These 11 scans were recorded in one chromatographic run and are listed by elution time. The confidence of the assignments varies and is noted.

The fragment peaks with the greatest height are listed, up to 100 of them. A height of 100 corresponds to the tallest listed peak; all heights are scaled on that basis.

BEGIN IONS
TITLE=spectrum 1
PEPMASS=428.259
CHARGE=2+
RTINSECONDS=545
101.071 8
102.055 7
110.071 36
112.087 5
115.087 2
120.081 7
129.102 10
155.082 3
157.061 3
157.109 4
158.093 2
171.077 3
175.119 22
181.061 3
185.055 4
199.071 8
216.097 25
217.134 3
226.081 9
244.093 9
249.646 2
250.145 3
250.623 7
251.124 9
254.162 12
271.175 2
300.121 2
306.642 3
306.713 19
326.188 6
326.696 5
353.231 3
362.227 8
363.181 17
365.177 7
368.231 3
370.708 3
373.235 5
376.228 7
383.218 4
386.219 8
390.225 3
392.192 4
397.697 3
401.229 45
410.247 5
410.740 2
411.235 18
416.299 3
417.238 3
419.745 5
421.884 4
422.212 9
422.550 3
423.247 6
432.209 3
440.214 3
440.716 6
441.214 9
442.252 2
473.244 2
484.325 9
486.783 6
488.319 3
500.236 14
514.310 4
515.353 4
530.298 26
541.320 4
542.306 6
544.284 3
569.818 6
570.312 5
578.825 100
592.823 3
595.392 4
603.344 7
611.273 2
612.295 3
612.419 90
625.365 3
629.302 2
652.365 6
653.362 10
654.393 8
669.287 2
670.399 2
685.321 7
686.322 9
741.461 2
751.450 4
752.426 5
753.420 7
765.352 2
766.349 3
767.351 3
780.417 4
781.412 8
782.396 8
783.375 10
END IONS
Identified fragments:
416.299 y3 +RLK
612.419 y5 +PV
306.713 y5^2+
741.461 y6 +E
244.093 b2 +NE
440.214 b4 +PV
129.102 y1-H2O
595.392 y5-NH3
362.227 y6-H2O^2+
226.081 b2-H2O
216.097 a2
419.745 prec-NH3^2+
353.231 internal PVR
102.055 E immonium
112.087 R-NH3 immonium
Top candidate: NEPVRLK
Confidence in the match: tentative
Further peaks fit a co-eluting peptide: RPFPPGQHGMR, charge 3, m/z 427.22; its peaks: y1 175.119, b2 254.162, y3 363.181, b3 401.229, y4 500.236, y6 685.321, b7 780.417

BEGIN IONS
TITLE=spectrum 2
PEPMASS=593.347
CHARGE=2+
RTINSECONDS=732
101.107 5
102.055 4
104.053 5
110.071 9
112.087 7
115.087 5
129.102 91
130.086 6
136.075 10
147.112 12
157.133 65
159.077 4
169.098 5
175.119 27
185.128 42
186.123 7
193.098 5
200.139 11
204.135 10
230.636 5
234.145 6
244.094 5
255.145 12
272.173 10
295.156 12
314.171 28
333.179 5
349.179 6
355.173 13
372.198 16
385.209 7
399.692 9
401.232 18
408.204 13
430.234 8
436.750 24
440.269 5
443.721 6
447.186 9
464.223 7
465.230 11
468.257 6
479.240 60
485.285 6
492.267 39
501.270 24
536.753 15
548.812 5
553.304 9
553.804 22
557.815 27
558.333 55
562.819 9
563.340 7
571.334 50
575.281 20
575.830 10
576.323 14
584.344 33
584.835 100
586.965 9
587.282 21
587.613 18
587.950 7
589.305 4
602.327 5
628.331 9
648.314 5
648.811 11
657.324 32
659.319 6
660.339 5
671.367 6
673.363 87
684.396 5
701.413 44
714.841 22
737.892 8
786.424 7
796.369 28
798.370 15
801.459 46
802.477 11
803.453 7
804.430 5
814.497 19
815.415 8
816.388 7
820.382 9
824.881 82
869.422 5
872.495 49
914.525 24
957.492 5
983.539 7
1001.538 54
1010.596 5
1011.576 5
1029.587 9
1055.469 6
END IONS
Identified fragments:
175.119 y1 +R
272.173 y2 +P
701.413 y6
814.497 y7 +L
159.077 b2 +TG
372.198 b4 +GR
485.285 b5 +L
786.424 b8 +PGF
914.525 b9 +K
1011.576 b10 +P
255.145 y2-NH3
1010.596 y9-NH3
355.173 b4-NH3
468.257 b5-NH3
385.209 b8-NH3^2+
584.344 prec-H2O^2+
584.835 prec-NH3^2+
101.107 K immonium
112.087 R-NH3 immonium
Top candidate: TGGRLPGFKPR
Confidence in the match: confident
Modifications: none | Source protein: 4-alpha-glucanotransferase (Amuc_1621, B2ULZ7) | Protein positions: 341-351 | Residues the ladder does not order: T1-G2, G3-R4, P6-F8
Further peaks fit a co-eluting peptide: AIEAKDGAALRA, charge 2, m/z 593.33; its peaks: b2 185.128, b3 314.171, b6 628.331, y7 673.363, y8 801.459, y9 872.495, y10 1001.538

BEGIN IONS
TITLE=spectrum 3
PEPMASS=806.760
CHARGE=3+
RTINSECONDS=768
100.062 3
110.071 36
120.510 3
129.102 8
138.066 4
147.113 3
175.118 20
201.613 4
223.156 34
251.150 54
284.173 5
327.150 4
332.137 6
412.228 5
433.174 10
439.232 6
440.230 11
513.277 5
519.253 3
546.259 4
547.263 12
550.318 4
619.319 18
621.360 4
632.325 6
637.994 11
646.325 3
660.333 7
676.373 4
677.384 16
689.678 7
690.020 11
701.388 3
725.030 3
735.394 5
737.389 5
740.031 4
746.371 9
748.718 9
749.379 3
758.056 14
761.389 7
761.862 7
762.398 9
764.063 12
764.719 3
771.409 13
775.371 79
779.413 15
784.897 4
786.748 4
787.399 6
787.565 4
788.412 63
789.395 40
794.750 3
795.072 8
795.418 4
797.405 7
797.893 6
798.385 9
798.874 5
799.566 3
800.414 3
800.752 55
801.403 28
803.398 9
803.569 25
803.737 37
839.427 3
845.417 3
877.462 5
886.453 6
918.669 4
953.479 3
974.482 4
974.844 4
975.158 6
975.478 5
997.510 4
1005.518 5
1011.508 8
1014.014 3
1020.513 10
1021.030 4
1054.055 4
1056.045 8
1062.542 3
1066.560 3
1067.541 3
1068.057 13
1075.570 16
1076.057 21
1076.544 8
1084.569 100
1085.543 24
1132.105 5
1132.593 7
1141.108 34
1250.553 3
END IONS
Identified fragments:
147.113 y1 +K
284.173 y2 +H
412.228 y4 +GA
513.277 y5 +T
877.462 y8 +LNH
439.232 y8^2+
1005.518 y17^2+
1056.045 y18^2+ +T
1084.569 y19^2+ +G
1141.108 y20^2+ +L
251.150 b2 +HL
737.389 b7
771.409 b13^2+
1068.057 b19^2+
129.102 y1-H2O
632.325 y6-H2O
746.371 y7-H2O
974.482 y9-H2O
975.478 y9-NH3
1075.570 y19-H2O^2+
1076.057 y19-NH3^2+
1132.105 y20-H2O^2+
1132.593 y20-NH3^2+
762.398 b13-H2O^2+
223.156 a2
800.752 prec-H2O^3+
110.071 H immonium
Top candidate: HLGTSQIYLKREDLNHTGAHK
Confidence in the match: confident
Modifications: none | Source protein: Tryptophan synthase beta chain (trpB, B2UM74) | Protein positions: 76-96 | Residues the ladder does not order: S5-I7, Y8-D13, L14-H16, G18-A19

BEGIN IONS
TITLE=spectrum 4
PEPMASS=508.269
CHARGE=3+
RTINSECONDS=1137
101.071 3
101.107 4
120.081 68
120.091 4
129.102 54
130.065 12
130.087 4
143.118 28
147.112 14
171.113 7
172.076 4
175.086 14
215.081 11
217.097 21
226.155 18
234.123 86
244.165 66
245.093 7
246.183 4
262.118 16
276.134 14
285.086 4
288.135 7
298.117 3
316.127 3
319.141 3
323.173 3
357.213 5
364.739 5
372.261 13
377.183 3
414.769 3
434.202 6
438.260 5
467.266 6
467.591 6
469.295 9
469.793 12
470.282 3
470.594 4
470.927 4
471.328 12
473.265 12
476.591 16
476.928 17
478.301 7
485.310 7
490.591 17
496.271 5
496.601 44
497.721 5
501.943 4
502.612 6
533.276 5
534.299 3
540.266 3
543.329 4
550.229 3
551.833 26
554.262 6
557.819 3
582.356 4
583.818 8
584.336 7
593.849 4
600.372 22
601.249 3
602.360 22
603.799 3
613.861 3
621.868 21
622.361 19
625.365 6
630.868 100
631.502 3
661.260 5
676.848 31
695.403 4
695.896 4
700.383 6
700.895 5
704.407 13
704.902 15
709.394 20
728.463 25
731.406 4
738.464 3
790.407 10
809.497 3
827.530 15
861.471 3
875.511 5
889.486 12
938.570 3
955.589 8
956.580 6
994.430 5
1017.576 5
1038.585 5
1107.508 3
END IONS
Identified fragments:
147.112 y1 +K
246.183 y2 +V
625.365 y5 +HEL
738.464 y6 +L
875.511 y7 +H
438.260 y7^2+
1038.585 y8 +Y
583.818 y10^2+ +GA
676.848 y12^2+ +GE
171.113 b2 +AV
129.102 y1-H2O
130.087 y1-NH3
143.118 a2
101.107 K immonium
Top candidate: AVGEGAYHLHELVK
Confidence in the match: fairly confident
Modifications: none | Source protein: FAD linked oxidase domain protein (Amuc_1466, B2UL15) | Protein positions: 428-441 | Residues the ladder does not order: A1-V2, G3-E4, G5-A6, H10-L12
Further peaks fit a co-eluting peptide: NFGTFQVKEVKPK, charge 3, m/z 507.95; its peaks: y2 244.165, b2 262.118, b3 319.141, y3 372.261, y4 471.328, y5 600.372, y6 728.463, y8 955.589

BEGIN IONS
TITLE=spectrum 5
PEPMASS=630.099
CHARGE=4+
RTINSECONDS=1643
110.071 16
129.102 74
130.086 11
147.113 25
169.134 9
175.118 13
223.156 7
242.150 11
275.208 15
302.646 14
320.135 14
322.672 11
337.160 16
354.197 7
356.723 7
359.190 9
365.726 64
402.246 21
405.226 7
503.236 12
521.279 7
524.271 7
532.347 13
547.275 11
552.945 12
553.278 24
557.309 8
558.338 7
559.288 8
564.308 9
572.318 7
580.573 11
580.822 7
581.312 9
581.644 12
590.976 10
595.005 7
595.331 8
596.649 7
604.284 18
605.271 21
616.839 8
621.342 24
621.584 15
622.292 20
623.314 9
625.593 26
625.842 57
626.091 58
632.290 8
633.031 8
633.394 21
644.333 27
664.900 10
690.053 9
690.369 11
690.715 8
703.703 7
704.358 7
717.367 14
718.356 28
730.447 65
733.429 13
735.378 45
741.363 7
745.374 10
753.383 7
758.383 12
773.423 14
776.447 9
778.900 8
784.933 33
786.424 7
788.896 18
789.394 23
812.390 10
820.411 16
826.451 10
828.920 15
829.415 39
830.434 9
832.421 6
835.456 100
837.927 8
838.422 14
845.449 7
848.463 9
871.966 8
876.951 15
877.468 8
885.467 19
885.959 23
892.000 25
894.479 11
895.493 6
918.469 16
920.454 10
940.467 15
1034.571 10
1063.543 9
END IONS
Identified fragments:
147.113 y1 +K
275.208 y2 +K
532.347 y5 +ASV
633.394 y6 +T
730.447 y7 +P
365.726 y7^2+
664.900 y12^2+
733.429 y13^2+ +H
784.933 y14^2+ +C
835.456 y15^2+ +T
557.309 y15^3+
892.000 y16^2+ +I
595.005 y16^3+
1034.571 y19^2+ +GDI
690.053 y19^3+
773.423 y21^3+ +HI
337.160 b3 +QAH
622.292 b6 +IGD
735.378 b7 +I
848.463 b8 +I
837.927 b15^2+
894.479 b16^2+ +I
596.649 b16^3+
129.102 y1-H2O
130.086 y1-NH3
356.723 y7-H2O^2+
826.451 y15-H2O^2+
320.135 b3-NH3
604.284 b6-H2O
605.271 b6-NH3
302.646 b6-H2O^2+
717.367 b7-H2O
718.356 b7-NH3
359.190 b7-H2O^2+
828.920 b15-H2O^2+
829.415 b15-NH3^2+
885.467 b16-H2O^2+
885.959 b16-NH3^2+
1063.543 b20-H2O^2+
625.593 prec-H2O^4+
625.842 prec-NH3^4+
110.071 H immonium
626.091 prec-NH3^4+ iso1
838.422 b15^2+ iso1
Top candidate: QAHIGDIITCHIRESIPTASVKK
Confidence in the match: confident
Modifications: none | Source protein: Large ribosomal subunit protein uL14 (rplN, B2UMS9) | Protein positions: 31-53 | Residues the ladder does not order: Q1-A2, G5-D6, I12-S15, A19-V21

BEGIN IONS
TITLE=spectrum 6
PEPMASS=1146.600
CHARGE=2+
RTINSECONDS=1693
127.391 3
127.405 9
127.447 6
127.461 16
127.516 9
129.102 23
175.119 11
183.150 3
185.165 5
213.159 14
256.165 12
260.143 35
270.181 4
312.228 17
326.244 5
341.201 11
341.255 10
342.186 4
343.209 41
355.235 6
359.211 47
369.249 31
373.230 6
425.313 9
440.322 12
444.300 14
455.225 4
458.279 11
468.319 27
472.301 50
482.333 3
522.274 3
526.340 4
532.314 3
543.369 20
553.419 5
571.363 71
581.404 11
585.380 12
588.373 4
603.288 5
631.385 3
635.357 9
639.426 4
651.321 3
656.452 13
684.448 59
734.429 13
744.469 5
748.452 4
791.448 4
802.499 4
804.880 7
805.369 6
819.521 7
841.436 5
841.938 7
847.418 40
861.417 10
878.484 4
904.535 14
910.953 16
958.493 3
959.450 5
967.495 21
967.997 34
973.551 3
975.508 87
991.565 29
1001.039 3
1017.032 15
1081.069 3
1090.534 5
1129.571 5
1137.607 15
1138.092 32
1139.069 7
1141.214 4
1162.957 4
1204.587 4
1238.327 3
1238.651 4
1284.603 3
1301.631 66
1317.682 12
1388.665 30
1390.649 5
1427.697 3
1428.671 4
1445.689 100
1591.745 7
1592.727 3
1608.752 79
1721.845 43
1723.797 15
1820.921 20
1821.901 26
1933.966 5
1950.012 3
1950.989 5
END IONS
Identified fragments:
175.119 y1 +R
343.209 y3 +PA
603.288 y5 +ME
847.418 y7 +PF
975.508 y8 +K
1090.534 y9 +D
1204.587 y10 +N
1301.631 y11 +P
651.321 y11^2+
1388.665 y12 +S
1445.689 y13 +G
1608.752 y14 +Y
804.880 y14^2+
1721.845 y15 +I
861.417 y15^2+
910.953 y16^2+ +V
1933.966 y17 +I
967.495 y17^2+
1017.032 y18^2+ +V
1081.069 y19^2+ +K
260.143 b2 +MK
359.211 b3 +V
472.301 b4 +I
571.363 b5 +V
684.448 b6 +I
904.535 b8 +YG
991.565 b9 +S
1317.682 b12 +PND
1820.921 b16
1950.012 b17 +E
455.225 y4-NH3
958.493 y8-NH3
1284.603 y11-NH3
1427.697 y13-H2O
1428.671 y13-NH3
1591.745 y14-NH3
341.201 b3-H2O
342.186 b3-NH3
973.551 b9-H2O
444.300 a4
543.369 a5
656.452 a6
1137.607 prec-H2O^2+
1138.092 prec-NH3^2+
185.165 internal VI-CO
213.159 internal VI
312.228 internal VIV
326.244 internal IVI
341.255 internal KVI
425.313 internal VIVI
440.322 internal KVIV
967.997 y17^2+ iso1
Top candidate: MKVIVIYGSPNDKPFMEPAR
Confidence in the match: confident
Modifications: none | Source protein: N5-carboxyaminoimidazole ribonucleotide mutase (purE, B2ULR5) | Protein positions: 1-20 | Residues the ladder does not order: P14-F15, P18-A19

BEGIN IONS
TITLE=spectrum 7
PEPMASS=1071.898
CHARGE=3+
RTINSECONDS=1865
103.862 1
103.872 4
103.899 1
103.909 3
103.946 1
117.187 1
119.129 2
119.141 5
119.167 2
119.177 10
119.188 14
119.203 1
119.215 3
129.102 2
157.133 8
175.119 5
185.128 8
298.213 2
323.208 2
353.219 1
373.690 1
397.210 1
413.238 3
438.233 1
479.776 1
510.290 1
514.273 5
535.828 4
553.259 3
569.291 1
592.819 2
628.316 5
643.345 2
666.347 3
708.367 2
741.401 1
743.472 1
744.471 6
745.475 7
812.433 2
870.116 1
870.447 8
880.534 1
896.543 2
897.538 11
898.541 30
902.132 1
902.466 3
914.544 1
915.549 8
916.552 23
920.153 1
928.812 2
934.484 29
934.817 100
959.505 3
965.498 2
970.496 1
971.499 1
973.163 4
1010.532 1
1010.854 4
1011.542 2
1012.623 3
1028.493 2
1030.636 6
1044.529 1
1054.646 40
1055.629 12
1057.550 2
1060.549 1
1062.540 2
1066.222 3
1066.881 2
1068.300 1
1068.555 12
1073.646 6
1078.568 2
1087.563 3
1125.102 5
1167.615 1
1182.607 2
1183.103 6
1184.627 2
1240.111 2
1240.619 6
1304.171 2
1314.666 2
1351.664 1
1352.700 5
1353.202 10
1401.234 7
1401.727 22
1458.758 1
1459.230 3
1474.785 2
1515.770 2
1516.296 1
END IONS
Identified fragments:
175.119 y1 +R
479.776 y9^2+
1184.627 y11 +PE
592.819 y11^2+
643.345 y12^2+ +T
870.447 y16^2+
970.496 y18^2+ +AE
1068.555 y20^2+ +PV
1125.102 y21^2+ +I
1182.607 y22^2+ +D
1240.111 y23^2+ +D
1304.171 y24^2+ +K
1352.700 y25^2+ +P
1401.234 y26^2+ +P
1458.758 y27^2+ +D
185.128 b2 +AI
298.213 b3 +I
413.238 b4 +D
510.290 b5 +P
965.498 b9
1078.568 b10 +I
1474.785 b14
1167.615 y11-NH3
1060.549 b10-H2O
157.133 a2
1066.222 prec-NH3^3+
1183.103 y22^2+ iso1
1240.619 y23^2+ iso1
1353.202 y25^2+ iso1
Top candidate: AIIDPPKDDIPVAEPVEETPETAAAALRER
Confidence in the match: confident
Modifications: none | Source protein: Peptidoglycan glycosyltransferase (Amuc_0514, B2UNY2) | Protein positions: 677-706 | Residues the ladder does not order: A1-I2, P11-V12, A13-E14, P15-E18, P20-E21, T22-E29

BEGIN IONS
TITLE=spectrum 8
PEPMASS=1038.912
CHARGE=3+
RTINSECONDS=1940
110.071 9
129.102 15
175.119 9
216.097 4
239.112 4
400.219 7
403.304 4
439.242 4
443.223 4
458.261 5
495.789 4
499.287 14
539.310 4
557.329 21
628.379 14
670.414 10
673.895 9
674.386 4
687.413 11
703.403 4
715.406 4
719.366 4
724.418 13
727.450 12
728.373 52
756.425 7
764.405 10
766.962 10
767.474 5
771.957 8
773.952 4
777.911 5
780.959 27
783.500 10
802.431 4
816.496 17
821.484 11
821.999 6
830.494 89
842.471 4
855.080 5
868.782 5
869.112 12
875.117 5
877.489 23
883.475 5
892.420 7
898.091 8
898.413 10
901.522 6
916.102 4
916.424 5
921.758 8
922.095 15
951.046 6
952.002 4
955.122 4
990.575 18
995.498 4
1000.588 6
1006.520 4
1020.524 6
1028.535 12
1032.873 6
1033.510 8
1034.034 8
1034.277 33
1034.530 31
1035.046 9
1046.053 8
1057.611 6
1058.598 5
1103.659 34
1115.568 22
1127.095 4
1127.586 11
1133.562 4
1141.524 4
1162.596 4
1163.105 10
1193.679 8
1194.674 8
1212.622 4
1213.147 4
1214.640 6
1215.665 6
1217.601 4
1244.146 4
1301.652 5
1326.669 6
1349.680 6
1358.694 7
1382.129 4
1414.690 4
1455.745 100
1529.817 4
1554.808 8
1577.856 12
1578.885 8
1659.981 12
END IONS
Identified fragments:
175.119 y1 +R
628.379 y6
727.450 y7 +V
842.471 y8 +D
1028.535 y10 +GE
1115.568 y11 +S
1214.640 y12 +V
1358.694 y14 +GS
1455.745 y15 +P
728.373 y15^2+
1554.808 y16 +V
777.911 y16^2+
764.405 b6
877.489 b7 +I
439.242 b7^2+
990.575 b8 +L
495.789 b8^2+
1103.659 b9 +L
673.895 b11^2+ +KD
724.418 b12^2+ +T
780.959 b13^2+ +L
1659.981 b14 +V
830.494 b14^2+
951.046 b17^2+ +PGS
1000.588 b18^2+ +V
719.366 y15-H2O^2+
715.406 b12-H2O^2+
771.957 b13-H2O^2+
821.484 b14-H2O^2+
458.261 internal LKDT
110.071 H immonium
Top candidate: IEDRHLILLKDTLVPGSVSGEDVPLTAAR
Confidence in the match: confident
Modifications: none | Source protein: 4-hydroxy-3-methylbut-2-en-1-yl diphosphate synthase (flavodoxin) (ispG, B2UKT9) | Protein positions: 416-444 | Residues the ladder does not order: I1-L6, K10-D11, G16-S17, G20-E21, P24-A28

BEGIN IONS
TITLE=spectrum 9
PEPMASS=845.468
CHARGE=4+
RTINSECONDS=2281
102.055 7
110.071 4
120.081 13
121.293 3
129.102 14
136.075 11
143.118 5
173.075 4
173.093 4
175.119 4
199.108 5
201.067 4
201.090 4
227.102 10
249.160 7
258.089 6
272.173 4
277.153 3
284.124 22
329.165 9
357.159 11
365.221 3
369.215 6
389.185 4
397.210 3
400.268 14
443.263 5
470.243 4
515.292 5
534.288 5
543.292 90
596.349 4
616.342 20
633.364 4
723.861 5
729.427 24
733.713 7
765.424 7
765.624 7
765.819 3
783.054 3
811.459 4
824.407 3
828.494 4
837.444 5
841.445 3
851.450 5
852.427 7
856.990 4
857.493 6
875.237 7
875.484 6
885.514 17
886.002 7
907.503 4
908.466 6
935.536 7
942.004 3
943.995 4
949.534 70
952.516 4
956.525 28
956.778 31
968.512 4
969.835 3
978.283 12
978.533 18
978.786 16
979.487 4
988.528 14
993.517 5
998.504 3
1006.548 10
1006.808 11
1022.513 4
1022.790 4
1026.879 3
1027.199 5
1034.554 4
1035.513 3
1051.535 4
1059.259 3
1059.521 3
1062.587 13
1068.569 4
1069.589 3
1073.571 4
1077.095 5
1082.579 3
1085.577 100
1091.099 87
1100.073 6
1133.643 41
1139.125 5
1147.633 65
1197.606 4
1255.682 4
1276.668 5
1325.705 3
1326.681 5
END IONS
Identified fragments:
175.119 y1 +R
272.173 y2 +P
400.268 y3 +K
515.292 y4 +D
616.342 y5 +T
729.427 y6 +I
365.221 y6^2+
828.494 y7 +V
885.514 y8 +G
443.263 y8^2+
988.528 y9 +C
1085.577 y10 +P
543.292 y10^2+
1255.682 y12 +GI
277.153 b2 +IY
856.990 b15^2+
949.534 b17^2+ +GQ
633.364 b17^3+
1062.587 b19^2+ +PE
1091.099 b20^2+ +G
1147.633 b21^2+ +I
765.424 b21^3+
1325.705 b25^2+
811.459 y7-NH3
534.288 y10-H2O^2+
1082.579 b20-NH3^2+
1139.125 b21-NH3^2+
249.160 a2
173.093 internal AT
199.108 internal PE-CO
227.102 internal PE
258.089 internal PCG
284.124 internal PEG
357.159 internal PCGV
397.210 internal PEGI
470.243 internal PCGVI
102.055 E immonium
136.075 Y immonium
857.493 b15^2+ iso1
Top candidate: IYGLATLRQLRDQLAGQPEGIPCGVITDKPR
Confidence in the match: confident
Modifications: none | Residues the ladder does not order: I1-Y2, G3-A15, G16-Q17, P18-E19

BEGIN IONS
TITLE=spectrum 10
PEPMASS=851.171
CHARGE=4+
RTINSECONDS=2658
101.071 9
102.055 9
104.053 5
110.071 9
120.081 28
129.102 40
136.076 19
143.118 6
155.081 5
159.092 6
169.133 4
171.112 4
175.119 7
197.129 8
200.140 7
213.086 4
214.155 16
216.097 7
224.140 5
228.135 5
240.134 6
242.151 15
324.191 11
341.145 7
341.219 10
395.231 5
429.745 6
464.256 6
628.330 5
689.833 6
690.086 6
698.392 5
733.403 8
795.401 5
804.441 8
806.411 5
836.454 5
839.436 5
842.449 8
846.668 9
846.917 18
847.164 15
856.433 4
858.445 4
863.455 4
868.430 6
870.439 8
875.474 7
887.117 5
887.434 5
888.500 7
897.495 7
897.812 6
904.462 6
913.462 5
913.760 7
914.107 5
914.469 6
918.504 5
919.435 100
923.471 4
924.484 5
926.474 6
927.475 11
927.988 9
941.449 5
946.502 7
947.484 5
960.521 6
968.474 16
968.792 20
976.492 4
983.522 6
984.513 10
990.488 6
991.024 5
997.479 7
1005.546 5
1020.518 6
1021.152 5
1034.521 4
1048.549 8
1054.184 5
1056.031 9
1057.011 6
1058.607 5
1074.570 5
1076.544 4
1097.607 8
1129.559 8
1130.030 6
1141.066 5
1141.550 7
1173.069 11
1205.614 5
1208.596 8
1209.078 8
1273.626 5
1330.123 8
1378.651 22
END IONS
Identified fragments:
175.119 y1 +R
733.403 y6
804.441 y7 +A
875.474 y8 +A
946.502 y9 +A
1074.570 y10 +Q
1205.614 y11 +M
990.488 y17^2+
1056.031 y18^2+ +M
1129.559 y19^2+ +F
1173.069 y20^2+ +S
1208.596 y21^2+ +A
1330.123 y24^2+ +GGE
1378.651 y25^2+ +P
919.435 y25^3+
968.474 y26^3+ +F
997.479 y27^3+ +S
1021.152 y28^3+ +A
1054.184 y29^3+ +V
242.151 b2 +QL
341.219 b3 +V
914.107 b26^3+
858.445 y8-NH3
224.140 b2-H2O
324.191 b3-NH3
395.231 b4-NH3
839.436 b9-H2O
1273.626 b13-H2O
101.071 a1
214.155 a2
846.668 prec-H2O^4+
846.917 prec-NH3^4+
143.118 internal VA-CO
155.081 internal PG
171.112 internal VA
341.145 internal PGGE
102.055 E immonium
104.053 M immonium
120.081 F immonium
847.164 prec-NH3^4+ iso1
Top candidate: QLVASFPGGEASFMETMREKMQAAAAVMKER
Confidence in the match: confident
Modifications: none | Source protein: DUF302 domain-containing protein (Amuc_1196, B2URD6) | Protein positions: 56-86 | Residues the ladder does not order: Q1-L2, G8-E10, E15-K20, V27-E30

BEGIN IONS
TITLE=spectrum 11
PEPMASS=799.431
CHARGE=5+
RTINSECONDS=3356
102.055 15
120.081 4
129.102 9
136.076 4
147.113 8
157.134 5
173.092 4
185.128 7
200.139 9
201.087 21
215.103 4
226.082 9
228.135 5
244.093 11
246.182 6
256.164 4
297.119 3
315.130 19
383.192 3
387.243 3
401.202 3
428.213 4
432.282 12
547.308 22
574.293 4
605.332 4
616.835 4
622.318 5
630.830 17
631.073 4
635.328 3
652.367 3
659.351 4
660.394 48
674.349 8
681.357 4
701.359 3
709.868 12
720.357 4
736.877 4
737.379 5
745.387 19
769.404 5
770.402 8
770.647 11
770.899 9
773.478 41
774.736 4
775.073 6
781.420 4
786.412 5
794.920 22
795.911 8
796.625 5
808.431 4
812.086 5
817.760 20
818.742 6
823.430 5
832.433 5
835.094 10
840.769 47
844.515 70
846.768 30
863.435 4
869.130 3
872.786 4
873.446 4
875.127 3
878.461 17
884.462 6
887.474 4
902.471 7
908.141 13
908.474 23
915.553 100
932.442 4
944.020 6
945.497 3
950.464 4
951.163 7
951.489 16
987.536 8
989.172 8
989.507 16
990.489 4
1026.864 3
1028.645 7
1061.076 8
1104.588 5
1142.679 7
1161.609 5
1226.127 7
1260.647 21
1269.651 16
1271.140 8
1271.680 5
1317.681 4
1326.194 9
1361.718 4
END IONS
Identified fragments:
147.113 y1 +K
246.182 y2 +V
432.282 y4 +SV
547.308 y5 +D
660.394 y6 +I
773.478 y7 +L
387.243 y7^2+
844.515 y8 +A
915.553 y9 +A
1028.645 y10 +I
1142.679 y11 +N
215.103 b2 +VD
605.332 b5 +YKV
720.357 b6 +D
574.293 b10^2+
383.192 b10^3+
1260.647 b11 +I
630.830 b11^2+
674.349 b12^2+ +S
709.868 b13^2+ +A
745.387 b14^2+ +A
794.920 b15^2+ +V
823.430 b16^2+ +G
887.474 b17^2+ +K
944.020 b18^2+ +L
987.536 b19^2+ +S
1061.076 b20^2+ +F
1104.588 b21^2+ +S
1161.609 b22^2+ +N
774.736 b22^3+
1226.127 b23^2+ +E
817.760 b23^3+
1269.651 b24^2+ +S
846.768 b24^3+
1326.194 b25^2+ +I
884.462 b25^3+
1361.718 b26^2+ +A
908.141 b26^3+
951.163 b27^3+ +E
989.172 b28^3+ +N
1026.864 b29^3+ +I
129.102 y1-H2O
622.318 b11-NH3^2+
701.359 b13-NH3^2+
736.877 b14-NH3^2+
786.412 b15-NH3^2+
1317.681 b25-NH3^2+
157.134 internal IA-CO
173.092 internal AE-CO
185.128 internal IA
200.139 internal NI-CO
201.087 internal AE
226.082 internal NE-H2O
228.135 internal NI
244.093 internal NE
256.164 internal IAA
297.119 internal AEN-H2O
315.130 internal AEN
401.202 internal ESIA
428.213 internal IAEN
102.055 E immonium
120.081 F immonium
136.076 Y immonium
737.379 b14-NH3^2+ iso1
775.073 b22^3+ iso1
908.474 b26^3+ iso1
951.489 b27^3+ iso1
989.507 b28^3+ iso1
Top candidate: VDYKVDKNANISAAVGKLSFSNESIAENIAALIDSVVK
Confidence in the match: confident
Modifications: none | Source protein: Large ribosomal subunit protein uL1 (rplA, B2UQY5) | Protein positions: 162-199 | Residues the ladder does not order: V1-D2, Y3-V5, K7-N10, S35-V36

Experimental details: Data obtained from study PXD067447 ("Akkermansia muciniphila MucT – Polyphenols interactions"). In terms of species, the sample is from Akkermansia muciniphila ATCC BAA-835. The sample: strain: MucT (ATCC BAA-835); material: cells; medium: basal medium; treatment: vehicle control; time: 21 h. The protease here was trypsin. The measurements used Orbitrap Exploris 480 as the mass spectrometer and HCD for fragmentation.